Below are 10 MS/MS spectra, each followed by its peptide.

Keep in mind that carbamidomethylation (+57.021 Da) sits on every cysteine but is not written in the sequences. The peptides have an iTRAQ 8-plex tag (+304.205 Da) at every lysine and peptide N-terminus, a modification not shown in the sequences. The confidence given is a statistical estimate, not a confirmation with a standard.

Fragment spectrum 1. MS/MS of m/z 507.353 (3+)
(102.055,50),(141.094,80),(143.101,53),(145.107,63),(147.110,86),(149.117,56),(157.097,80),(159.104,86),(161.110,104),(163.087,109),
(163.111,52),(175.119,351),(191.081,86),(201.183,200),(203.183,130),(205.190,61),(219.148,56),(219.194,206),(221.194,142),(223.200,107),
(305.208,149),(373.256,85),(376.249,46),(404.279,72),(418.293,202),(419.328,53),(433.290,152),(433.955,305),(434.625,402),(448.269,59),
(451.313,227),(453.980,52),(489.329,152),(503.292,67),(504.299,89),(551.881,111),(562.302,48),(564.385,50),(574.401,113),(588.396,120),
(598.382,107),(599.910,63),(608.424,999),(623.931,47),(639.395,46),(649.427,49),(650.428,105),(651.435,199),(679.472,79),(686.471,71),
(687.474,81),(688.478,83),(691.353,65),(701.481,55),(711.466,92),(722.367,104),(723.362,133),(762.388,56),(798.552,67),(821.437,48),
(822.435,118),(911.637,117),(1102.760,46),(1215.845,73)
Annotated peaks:
175.119,y1
376.249,b1
489.329,b2
701.481,b4
623.931,b6²⁺
451.313,y5-NH3²⁺
564.385,y7-NH3²⁺
305.208,cleaved tag
Leading candidate: ALLVKLVR
Match confidence: high, 90%
Chemical formula: C57[13C]14H130N18[15N]2O15
Cleavages seen: 5 of 7
Protein match: Phospholipid-transporting ATPase (ATPase-P4, B7G6C5)

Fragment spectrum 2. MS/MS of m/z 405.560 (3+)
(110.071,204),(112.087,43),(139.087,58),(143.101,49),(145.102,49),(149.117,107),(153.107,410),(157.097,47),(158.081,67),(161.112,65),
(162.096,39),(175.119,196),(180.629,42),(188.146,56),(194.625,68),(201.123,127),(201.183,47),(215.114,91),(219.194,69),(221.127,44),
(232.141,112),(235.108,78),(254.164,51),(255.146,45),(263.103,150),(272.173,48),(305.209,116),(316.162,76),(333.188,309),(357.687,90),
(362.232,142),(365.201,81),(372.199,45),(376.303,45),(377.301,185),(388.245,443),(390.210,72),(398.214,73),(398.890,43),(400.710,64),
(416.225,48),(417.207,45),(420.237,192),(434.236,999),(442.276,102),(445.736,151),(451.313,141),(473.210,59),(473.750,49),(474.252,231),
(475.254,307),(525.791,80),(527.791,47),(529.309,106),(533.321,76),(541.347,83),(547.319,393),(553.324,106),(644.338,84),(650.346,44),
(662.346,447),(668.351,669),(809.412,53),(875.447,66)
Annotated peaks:
175.119,y1
232.141,y2
333.188,y3
434.236,y4
547.319,y5
662.346,y6
809.412,y7
553.324,b2
668.351,b3
215.114,y2-NH3
316.162,y3-NH3
416.225,y4-H2O
417.207,y4-NH3
529.309,y5-H2O
644.338,y6-H2O
650.346,b3-H2O
235.108,FD-CO internal
263.103,FD internal
112.087,Imm-R-NH3
Leading candidate: TFDITTGR
Match confidence: very high, 99%
Chemical formula: C46[13C]7H87N14[15N]O17
Cleavages seen: 7 of 7

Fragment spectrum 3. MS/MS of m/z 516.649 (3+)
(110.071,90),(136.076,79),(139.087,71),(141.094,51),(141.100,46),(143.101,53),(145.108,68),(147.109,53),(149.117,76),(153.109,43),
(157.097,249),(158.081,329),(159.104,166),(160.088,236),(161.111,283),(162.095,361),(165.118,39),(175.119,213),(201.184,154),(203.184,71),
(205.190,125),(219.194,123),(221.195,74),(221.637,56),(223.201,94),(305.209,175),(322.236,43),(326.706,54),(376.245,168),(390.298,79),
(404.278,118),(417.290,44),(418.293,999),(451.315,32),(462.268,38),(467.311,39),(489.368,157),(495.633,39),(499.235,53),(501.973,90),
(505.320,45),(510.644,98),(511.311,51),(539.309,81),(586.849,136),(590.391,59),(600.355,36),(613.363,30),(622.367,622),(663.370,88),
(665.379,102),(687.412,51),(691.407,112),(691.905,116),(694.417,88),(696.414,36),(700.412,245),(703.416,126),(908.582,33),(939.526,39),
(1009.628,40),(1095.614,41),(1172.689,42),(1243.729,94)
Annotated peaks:
175.119,y1
908.582,y5
1009.628,y6
505.320,y6²⁺
1172.689,y7
586.849,y7²⁺
376.245,b1
539.309,b2
687.412,b7²⁺
590.391,y2-NH3
511.311,a2
510.644,precursor-H2O³⁺
136.076,Imm-Y
305.209,cleaved tag
Leading candidate: AYTSTLKR
Match confidence: high, 90%
Chemical formula: C55[13C]14H118N18[15N]2O19
Cleavages seen: 4 of 7
Protein match: Phosphoglycerate mutase (PGAM_4, B7GEI2)

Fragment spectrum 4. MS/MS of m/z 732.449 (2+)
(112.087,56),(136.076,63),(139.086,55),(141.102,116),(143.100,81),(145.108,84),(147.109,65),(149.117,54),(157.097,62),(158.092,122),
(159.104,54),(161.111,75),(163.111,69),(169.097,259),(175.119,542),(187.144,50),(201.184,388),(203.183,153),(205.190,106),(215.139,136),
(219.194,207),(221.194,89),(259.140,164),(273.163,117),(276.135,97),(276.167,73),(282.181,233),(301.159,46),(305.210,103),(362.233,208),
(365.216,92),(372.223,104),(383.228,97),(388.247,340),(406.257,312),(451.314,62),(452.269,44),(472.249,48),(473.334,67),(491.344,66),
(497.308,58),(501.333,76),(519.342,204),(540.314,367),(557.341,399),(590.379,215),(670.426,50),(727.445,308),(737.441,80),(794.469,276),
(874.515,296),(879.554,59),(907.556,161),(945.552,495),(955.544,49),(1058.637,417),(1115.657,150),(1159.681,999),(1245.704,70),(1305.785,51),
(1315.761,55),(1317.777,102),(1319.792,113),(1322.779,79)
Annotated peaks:
175.119,y1
276.167,y2
557.341,y5
670.426,y6
727.445,y7
874.515,y8
945.552,y9
1058.637,y10
406.257,b1
519.342,b2
590.379,b3
794.469,b5
907.556,b6
158.092,y1-NH3
259.140,y2-NH3
372.223,y3-NH3
540.314,y5-NH3
501.333,b2-H2O
141.102,PA-CO internal
169.097,PA internal
187.144,LT-CO internal
215.139,LT internal
276.135,AFG internal
282.181,LPA internal
383.228,PALT internal
112.087,Imm-R-NH3
305.210,cleaved tag
Leading candidate: TLAFGLPALTR
Match confidence: very high, 99%
Chemical formula: C61[13C]7H114N17[15N]O17
Cleavages seen: 8 of 10
Protein match: RNA helicase (PHATRDRAFT_27821, B7G0R3)

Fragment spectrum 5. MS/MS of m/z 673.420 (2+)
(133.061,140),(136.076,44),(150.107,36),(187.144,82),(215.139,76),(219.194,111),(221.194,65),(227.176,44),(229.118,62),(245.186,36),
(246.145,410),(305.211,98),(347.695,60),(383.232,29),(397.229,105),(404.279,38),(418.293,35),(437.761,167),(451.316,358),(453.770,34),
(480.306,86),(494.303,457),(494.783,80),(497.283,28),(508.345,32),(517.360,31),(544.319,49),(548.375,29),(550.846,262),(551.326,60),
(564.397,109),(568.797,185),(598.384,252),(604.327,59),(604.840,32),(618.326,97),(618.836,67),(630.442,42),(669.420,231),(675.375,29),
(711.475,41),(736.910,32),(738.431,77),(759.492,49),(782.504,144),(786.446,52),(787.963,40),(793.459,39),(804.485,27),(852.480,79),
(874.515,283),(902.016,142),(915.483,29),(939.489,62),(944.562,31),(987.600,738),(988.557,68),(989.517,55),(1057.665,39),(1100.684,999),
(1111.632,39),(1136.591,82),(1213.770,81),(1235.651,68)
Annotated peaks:
133.061,y1
246.145,y2
404.279,b1
517.360,b2
630.442,b3
759.492,b4
874.515,b5
987.600,b6
1100.684,b7
1213.770,b8
229.118,y2-NH3
305.211,cleaved tag
Leading candidate: VLIEDIIIN
Match confidence: very high, 99%
Chemical formula: C55[13C]7H108N13[15N]O18
Cleavages seen: 8 of 8
Protein match: Large ribosomal subunit protein bL21c (rpl21, A0T0G3)

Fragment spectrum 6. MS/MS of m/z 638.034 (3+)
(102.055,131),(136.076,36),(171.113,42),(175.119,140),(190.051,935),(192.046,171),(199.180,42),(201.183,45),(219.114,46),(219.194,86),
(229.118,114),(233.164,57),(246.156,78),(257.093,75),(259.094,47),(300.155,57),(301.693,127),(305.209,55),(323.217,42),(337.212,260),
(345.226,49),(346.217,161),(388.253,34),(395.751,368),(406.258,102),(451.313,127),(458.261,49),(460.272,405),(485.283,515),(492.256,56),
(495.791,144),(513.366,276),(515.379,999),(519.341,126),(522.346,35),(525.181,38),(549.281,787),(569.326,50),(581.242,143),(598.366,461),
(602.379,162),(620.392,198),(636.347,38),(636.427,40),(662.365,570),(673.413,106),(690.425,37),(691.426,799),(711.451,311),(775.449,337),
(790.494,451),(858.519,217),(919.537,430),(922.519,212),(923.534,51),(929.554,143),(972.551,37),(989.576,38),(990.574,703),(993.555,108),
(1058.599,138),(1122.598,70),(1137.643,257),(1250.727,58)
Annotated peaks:
175.119,y1
246.156,y2
345.226,y3
492.256,y4
549.281,y5
662.365,y6
775.449,y7
922.519,y8
993.555,y9
1122.598,y10
406.258,b1
519.341,b2
620.392,b3
691.426,b4
790.494,b5
919.537,b6
990.574,b7
1137.643,b8
1250.727,b9
485.283,y5-CH4SO
598.366,y6-CH4SO
711.451,y7-CH4SO
858.519,y8-CH4SO
929.554,y9-CH4SO
1058.599,y10-CH4SO
602.379,b3-H2O
673.413,b4-H2O
171.113,AV internal
219.114,AF internal
229.118,VE internal
300.155,AVE internal
102.055,Imm-E
Leading candidate: TLTAVEAFLLGM[Oxidation]VAR
Match confidence: very high, 99%
Chemical formula: C79[13C]7H146N21[15N]O24S
Cleavages seen: 14 of 14
Protein match: Mitochondrial carrier (PTTT1_LOCUS34699, A0A8J9T0Q0)

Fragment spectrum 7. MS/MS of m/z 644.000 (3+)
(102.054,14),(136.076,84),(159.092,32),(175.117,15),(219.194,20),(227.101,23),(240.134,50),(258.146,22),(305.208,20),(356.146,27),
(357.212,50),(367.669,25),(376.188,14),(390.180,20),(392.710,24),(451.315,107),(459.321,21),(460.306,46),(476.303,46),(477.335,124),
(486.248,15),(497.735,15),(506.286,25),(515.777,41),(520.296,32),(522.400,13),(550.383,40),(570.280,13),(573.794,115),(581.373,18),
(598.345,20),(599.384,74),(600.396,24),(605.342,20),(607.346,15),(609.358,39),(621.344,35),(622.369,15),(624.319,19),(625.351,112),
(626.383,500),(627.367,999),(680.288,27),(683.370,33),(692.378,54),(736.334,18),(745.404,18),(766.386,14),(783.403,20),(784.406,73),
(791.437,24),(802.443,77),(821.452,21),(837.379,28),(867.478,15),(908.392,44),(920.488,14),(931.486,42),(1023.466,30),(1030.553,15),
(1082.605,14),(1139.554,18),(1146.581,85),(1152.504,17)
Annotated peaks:
175.117,y1
605.342,y5
692.378,y6
791.437,y7
920.488,y8
1146.581,y10
573.794,y10²⁺
624.319,y11²⁺
520.296,b2
683.370,b3
784.406,b4
1139.554,b7
102.054,Imm-E
136.076,Imm-Y
Leading candidate: SQYTPEEVSGM[Oxidation]ILR
Match confidence: very high, 99%
Chemical formula: C76[13C]7H136N21[15N]O28S
Cleavages seen: 8 of 13
Protein match: Heat shock protein 70 (PTTT1_LOCUS41371, A0A8J9TAQ6)

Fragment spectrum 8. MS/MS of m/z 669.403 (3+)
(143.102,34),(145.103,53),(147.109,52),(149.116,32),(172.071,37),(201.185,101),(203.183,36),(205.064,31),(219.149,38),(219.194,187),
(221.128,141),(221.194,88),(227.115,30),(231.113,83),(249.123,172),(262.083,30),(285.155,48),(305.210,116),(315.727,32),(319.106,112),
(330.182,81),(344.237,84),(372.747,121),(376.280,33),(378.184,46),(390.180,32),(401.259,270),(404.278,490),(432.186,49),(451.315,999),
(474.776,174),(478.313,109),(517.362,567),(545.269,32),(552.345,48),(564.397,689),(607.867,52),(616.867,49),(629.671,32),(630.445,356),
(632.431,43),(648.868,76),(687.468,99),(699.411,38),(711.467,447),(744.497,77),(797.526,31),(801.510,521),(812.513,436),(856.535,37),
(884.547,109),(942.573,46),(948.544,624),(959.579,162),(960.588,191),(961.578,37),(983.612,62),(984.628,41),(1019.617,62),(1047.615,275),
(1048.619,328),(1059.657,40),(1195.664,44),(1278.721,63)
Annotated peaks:
451.315,y1
564.397,y2
711.467,y3
812.513,y4
959.579,y5
404.278,b1
517.362,b2
630.445,b3
687.468,b4
801.510,b6
948.544,b7
1047.615,b8
884.547,b7-CH4SO
983.612,b8-CH4SO
376.280,a1
1019.617,a8
172.071,GGG internal
205.064,GM[Oxidation] internal
221.128,FT-CO internal
231.113,FT-H2O internal
249.123,FT internal
262.083,GGM[Oxidation] internal
285.155,IGGG internal
319.106,GGGM[Oxidation] internal
305.210,cleaved tag
960.588,y5 13C
1048.619,b8 13C
Leading candidate: VIIGGGM[Oxidation]VFTFLK
Match confidence: very high, 99%
Chemical formula: C81[13C]14H156N20[15N]2O22S
Cleavages seen: 11 of 12
Protein match: Phosphoglycerate kinase (PGK1, Q9M7P7)

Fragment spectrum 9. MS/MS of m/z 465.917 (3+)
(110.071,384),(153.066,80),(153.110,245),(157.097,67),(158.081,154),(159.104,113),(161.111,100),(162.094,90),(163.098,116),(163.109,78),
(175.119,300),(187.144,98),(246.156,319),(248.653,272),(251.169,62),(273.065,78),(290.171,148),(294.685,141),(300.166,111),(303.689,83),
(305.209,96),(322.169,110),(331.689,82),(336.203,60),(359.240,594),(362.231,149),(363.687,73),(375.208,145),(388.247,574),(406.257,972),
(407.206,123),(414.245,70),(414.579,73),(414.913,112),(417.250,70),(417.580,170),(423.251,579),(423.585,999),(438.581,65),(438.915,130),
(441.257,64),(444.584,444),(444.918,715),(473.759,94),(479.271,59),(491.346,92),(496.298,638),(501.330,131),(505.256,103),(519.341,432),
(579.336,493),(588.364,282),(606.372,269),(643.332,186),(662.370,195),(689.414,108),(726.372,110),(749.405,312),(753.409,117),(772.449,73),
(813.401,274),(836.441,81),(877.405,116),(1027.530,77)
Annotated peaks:
175.119,y1
246.156,y2
359.240,y3
496.298,y4
248.653,y4²⁺
643.332,y5
322.169,y5²⁺
877.405,y7
406.257,b1
519.341,b2
606.372,b3
753.409,b4
479.271,y4-NH3
579.336,y5-CH4SO
290.171,y5-CH4SO²⁺
726.372,y6-CH4SO
813.401,y7-CH4SO
501.330,b2-H2O
588.364,b3-H2O
689.414,b4-CH4SO
836.441,b5-CH4SO
491.346,a2
444.584,precursor-CH4SO³⁺
110.071,Imm-H
305.209,cleaved tag
444.918,precursor-CH4SO³⁺ 13C
Leading candidate: TISM[Oxidation]M[Oxidation]HLAR
Match confidence: very high, 99%
Chemical formula: C51[13C]7H102N17[15N]O17S2
Cleavages seen: 8 of 8
Protein match: Uncharacterized protein (PHATRDRAFT_42871, B7FPV0)

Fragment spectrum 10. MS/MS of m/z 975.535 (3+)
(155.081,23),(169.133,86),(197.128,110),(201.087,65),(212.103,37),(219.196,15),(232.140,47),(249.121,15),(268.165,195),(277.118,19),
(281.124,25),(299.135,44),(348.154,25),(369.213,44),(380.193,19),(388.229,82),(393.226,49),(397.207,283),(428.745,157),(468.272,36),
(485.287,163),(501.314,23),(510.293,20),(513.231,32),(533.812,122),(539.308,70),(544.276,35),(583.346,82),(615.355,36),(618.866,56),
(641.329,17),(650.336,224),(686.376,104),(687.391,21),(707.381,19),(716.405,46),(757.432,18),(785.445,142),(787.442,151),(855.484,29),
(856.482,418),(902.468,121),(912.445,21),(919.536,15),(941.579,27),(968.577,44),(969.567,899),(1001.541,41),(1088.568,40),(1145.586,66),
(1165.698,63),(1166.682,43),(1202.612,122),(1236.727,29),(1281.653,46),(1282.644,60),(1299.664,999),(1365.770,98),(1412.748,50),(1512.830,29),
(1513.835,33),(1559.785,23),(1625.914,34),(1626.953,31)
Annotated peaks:
232.140,y2
388.229,y4
501.314,y5
615.355,y6
716.405,y7
787.442,y8
902.468,y9
1001.541,y10
1088.568,y11
1145.586,y12
1202.612,y13
1299.664,y14
650.336,y14²⁺
1412.748,y15
468.272,b1
539.308,b2
686.376,b3
785.445,b4
856.482,b5
969.567,b6
1165.698,b8
1236.727,b9
1365.770,b10
1512.830,b11
1625.914,b12
1281.653,y14-H2O
1282.644,y14-NH3
641.329,y14-H2O²⁺
941.579,a6
155.081,PG internal
169.133,PV-CO internal
197.128,PV internal
201.087,AE internal
212.103,PGG internal
249.121,EF-CO internal
268.165,PVA internal
277.118,EF internal
299.135,PGGS internal
348.154,AEF internal
397.207,PVAE internal
513.231,PGGSVD internal
544.276,PVAEF internal
1513.835,b11 13C
Leading candidate: YAFVALPVAEFLPGGSVDATNIGVGR
Match confidence: very high, 99%
Chemical formula: C128[13C]7H210N33[15N]O38
Cleavages seen: 22 of 25
Protein match: DUF1092 family protein (PTTT1_LOCUS55664, A0A8J9T8K6)

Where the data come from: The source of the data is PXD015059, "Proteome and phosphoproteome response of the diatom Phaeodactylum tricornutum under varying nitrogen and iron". Source species: Phaeodactylum tricornutum. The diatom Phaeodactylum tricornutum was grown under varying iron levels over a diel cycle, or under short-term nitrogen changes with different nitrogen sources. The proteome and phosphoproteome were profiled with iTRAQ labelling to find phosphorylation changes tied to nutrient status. Proteolytic enzyme: trypsin. Analysis was carried out on LTQ Orbitrap Velos.